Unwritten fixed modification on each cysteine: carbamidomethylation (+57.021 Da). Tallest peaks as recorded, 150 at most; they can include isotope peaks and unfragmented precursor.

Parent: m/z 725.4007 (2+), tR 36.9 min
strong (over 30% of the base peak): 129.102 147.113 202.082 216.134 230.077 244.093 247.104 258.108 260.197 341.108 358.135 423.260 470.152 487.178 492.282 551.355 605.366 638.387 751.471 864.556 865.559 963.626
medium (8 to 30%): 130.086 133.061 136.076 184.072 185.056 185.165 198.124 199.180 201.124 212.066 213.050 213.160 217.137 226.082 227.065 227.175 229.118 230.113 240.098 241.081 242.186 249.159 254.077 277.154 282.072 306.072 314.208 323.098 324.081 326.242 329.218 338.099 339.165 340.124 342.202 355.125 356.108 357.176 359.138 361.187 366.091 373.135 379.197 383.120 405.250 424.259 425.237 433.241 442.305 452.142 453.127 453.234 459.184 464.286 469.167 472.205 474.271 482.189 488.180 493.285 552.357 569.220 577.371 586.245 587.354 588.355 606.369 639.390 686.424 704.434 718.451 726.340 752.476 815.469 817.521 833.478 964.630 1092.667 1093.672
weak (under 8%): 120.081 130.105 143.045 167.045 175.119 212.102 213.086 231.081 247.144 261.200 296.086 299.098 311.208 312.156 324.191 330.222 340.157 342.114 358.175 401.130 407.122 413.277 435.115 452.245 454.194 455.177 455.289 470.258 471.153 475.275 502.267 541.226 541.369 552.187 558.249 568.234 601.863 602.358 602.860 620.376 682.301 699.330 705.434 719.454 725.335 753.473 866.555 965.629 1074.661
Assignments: 358.135: b3; 216.134: SK internal; 129.102: y1-H2O; 638.387: y5; 487.178: b4; 230.077: b2; 751.471: y6; 864.556: y7; 423.260: y3; 492.282: ISKY internal; 258.108: QE internal; 147.113: y1; 341.108: b3-NH3; 963.626: y8; 244.093: DQ internal; 865.559: y7+i; 551.355: y4; 260.197: y2; 202.082: a2; 470.152: b4-NH3; 130.086: y1-NH3; 373.135: DQE internal; 752.476: y6+i; 639.390: y5+i; 342.202: EVI internal; 329.218: ISK internal; 357.176: QEV internal; 586.245: b5; 1092.667: y9; 213.160: VI internal; 964.630: y8+i; 229.118: EV internal; 379.197: SKY internal; 488.180: b4+i; 136.076: Y immonium; 361.187: SKY-H2O internal; 424.259: y3+i; 569.220: b5-NH3; 227.175: II internal; 249.159: YL-CO internal; 240.098: QE-H2O internal; 442.305: IISK internal; 340.124: b3-H2O; 199.180: II-CO internal; 213.050: b2-NH3; 493.285: ISKY internal+i; 230.113: QE-CO internal; 359.138: b3+i; 1093.672: y9+i; 405.250: y3-H2O; 201.124: IS internal; 277.154: YL internal; 339.165: QEV-H2O internal; 212.066: b2-H2O; 185.165: VI-CO internal; 469.167: b4-H2O; 355.125: DQE-H2O internal; 472.205: DQEV internal; 314.208: IIS internal; 217.137: SK internal+i; 459.184: a4; 198.124: SK-H2O internal; 326.242: VII internal; 552.357: y4+i; 242.186: y2-H2O; 620.376: y5-H2O; 413.277: VIIS internal; 602.358: y10-NH3^2; 470.258: QEVI internal; 311.208: ISK-H2O internal; 866.555: y7+2i; 601.863: y10-H2O^2; 231.081: b2+i; 471.153: b4-NH3+i; 1074.661: y9-H2O; 342.114: b3-NH3+i; 324.191: EVI-H2O internal; 699.330: b6; 130.105: y1-H2O+i; 602.860: y10-NH3^2+i; 455.289: EVII internal; 568.234: b5-H2O; 965.629: y8+2i; 682.301: b6-NH3; 261.200: y2+i; 558.249: a5; 330.222: ISK internal+i; 753.473: y6+2i
Candidate sequences:
  NDQEVIISKYLK: 0.99
Modified residues: none
Molecular formula: C65H108N16O21
Mass error: -0.4 ppm
Intensity explained: 73%
Bond coverage: 10 of 11

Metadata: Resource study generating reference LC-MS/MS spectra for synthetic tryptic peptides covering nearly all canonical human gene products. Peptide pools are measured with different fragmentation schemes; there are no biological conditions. Experimental condition: run type: standard. Fragmentation was carried out by HCD. Origin: chemical peptide synthesis.